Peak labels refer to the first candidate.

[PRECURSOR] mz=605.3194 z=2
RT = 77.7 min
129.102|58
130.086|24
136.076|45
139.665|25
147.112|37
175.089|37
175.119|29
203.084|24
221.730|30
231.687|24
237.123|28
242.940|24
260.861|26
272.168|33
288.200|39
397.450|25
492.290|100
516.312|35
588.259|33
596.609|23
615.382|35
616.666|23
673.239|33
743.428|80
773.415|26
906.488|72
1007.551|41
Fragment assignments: y1 +R = 175.119, y2 +L = 288.200, y4 +VE = 516.312, y5 +V = 615.382, y6 +Q = 743.428, y7 +Y = 906.488, y8 +T = 1007.551, b2 +MA = 203.084, a2 = 175.089, imm. Y = 136.076
Possible identities:
1) MATYQVVELR, probability 0.99
Molecular formula: C53H88N14O16S | Monoisotopic mass: 1208.6223 Da | Mass error: +1.6 ppm | Intensity explained: 43% | Stretches of unproven order: M1-A2, V7-E8

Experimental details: Material from Mus musculus was analysed. The proteins were cleaved with trypsin. Instrument = Orbitrap Exploris 480; fragmentation = HCD.